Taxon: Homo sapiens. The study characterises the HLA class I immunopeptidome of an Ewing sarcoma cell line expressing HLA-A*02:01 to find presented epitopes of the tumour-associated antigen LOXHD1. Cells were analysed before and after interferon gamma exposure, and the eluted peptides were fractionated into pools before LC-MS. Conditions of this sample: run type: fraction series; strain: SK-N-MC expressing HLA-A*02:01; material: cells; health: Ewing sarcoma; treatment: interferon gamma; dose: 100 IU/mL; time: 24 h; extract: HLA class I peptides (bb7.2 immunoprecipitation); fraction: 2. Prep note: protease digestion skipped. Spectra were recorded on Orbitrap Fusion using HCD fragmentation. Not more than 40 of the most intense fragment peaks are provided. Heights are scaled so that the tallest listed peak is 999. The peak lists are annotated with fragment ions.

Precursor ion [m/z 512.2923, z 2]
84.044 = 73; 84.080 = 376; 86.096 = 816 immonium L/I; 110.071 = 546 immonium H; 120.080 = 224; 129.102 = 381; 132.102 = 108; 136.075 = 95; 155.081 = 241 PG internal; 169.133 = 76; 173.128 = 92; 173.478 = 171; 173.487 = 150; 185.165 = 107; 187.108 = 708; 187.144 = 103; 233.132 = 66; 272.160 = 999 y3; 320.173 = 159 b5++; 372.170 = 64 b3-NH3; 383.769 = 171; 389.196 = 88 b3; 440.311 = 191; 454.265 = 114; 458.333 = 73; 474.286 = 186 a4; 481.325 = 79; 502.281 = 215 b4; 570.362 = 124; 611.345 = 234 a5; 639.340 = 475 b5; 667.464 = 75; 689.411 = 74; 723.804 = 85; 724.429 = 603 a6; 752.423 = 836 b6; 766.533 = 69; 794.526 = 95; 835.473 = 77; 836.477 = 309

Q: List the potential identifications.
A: RTMIHIPGV
Conf.: 0.98
Lower-ranked matches: nothing close

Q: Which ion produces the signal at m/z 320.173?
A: The ion b5++ gives the peak at m/z 320.173; it corresponds to the first 5 residues (RTMIH), charge 2+.

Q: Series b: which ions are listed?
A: b3, b4, b5 and b6.